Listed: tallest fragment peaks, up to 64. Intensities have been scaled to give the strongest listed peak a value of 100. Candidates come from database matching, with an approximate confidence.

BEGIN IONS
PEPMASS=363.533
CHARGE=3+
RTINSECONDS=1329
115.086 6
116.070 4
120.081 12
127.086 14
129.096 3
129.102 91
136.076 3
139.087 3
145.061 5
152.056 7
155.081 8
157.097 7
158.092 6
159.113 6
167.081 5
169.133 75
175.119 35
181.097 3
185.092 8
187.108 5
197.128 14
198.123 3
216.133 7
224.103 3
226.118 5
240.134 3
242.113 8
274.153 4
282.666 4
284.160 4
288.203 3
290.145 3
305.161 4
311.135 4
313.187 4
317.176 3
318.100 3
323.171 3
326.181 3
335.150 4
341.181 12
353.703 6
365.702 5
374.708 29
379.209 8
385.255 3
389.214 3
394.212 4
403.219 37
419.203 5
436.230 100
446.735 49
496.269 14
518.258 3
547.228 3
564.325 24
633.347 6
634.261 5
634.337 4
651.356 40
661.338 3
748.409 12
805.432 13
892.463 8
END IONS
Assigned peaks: 120.081 imm F; 127.086 int. GP-28; 145.061 int. SG; 155.081 int. GP; 157.097 int. PS-28; 158.092 y1-17; 159.113 int. VS-28; 167.081 int. PS-18; 169.133 a2; 175.119 y1; 185.092 int. PS; 187.108 int. VS; 197.128 b2; 198.123 int. SK-18; 216.133 int. SK; 224.103 int. SGP-18; 242.113 int. SGP; 274.153 y5-17(2+); 282.666 y5(2+); 284.160 b3; 305.161 y2-17; 313.187 a4; 317.176 y6-18(2+); 323.171 b4-18; 326.181 y6(2+); 341.181 b4; 365.702 y7-18(2+); 374.708 y7(2+); 379.209 y3; 394.212 y8-18(2+); 403.219 y8(2+); 419.203 y4-17; 436.230 y4; 446.735 y9(2+); 496.269 y10(2+); 564.325 y5; 633.347 y6-18; 651.356 y6; 748.409 y7; 805.432 y8; 892.463 y9
Rank 1: PVSGPSKGGFR
ID confidence: very strong
Explained intensity: 78%
Backbone bonds with an ion: 9 of 10
Protein match: Na+/K+ ATPase beta subunit (A4LAB0)
Stretches of unproven order: G9-F10

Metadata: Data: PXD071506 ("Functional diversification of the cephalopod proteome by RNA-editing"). Organisms in this study: Homo sapiens and Doryteuthis pealeii. The digesting enzyme was trypsin. Which instrument and fragmentation? Orbitrap Exploris 480 and HCD.